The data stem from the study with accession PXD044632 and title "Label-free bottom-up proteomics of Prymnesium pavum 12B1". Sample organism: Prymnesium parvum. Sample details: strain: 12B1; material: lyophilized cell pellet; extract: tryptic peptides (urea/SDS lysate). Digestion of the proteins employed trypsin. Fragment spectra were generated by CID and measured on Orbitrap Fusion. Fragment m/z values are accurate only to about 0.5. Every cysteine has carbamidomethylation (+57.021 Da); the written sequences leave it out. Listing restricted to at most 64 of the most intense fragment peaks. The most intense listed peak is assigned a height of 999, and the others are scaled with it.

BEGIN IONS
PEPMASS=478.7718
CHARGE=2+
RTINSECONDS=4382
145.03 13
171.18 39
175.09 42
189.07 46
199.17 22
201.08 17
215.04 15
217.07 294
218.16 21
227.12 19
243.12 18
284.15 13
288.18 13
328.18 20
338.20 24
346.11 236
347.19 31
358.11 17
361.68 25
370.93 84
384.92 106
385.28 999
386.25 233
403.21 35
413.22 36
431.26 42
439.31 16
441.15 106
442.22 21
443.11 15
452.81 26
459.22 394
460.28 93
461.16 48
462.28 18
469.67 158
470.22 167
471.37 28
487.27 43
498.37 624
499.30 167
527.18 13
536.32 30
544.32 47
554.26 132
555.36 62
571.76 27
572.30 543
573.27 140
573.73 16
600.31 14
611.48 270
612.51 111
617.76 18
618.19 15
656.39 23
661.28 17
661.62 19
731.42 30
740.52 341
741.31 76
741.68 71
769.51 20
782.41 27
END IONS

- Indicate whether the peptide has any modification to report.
  Nope.

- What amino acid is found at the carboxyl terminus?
  R = arginine.

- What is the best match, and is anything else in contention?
  TDELLPLR - very high

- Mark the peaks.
  385.28 (y3) | 498.37 (y4) | 572.30 (b5) | 459.22 (b4) | 740.52 (y6) | 217.07 (b2) | 611.48 (y5) | 346.11 (b3) | 386.25 (y3 isotope) | 499.30 (y4 isotope) | 469.67 (parent-H2O++) | 573.27 (b5 isotope) | 554.26 (b5-H2O) | 612.51 (y5 isotope) | 441.15 (b4-H2O) | 460.28 (b4 isotope) | 370.93 (y6++) | 555.36 (b5-H2O isotope) | 544.32 (a5) | 189.07 (a2) | 175.09 (y1) | 431.26 (a4) | 782.41 (b7) | 199.17 (b2-H2O) | 442.22 (b4-H2O isotope)

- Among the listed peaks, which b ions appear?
  b2, b3, b4, b5 and b7.

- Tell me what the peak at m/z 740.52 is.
  The annotation at m/z 740.52 is y6, which stands for the last 6 residues (ELLPLR), charge 1+.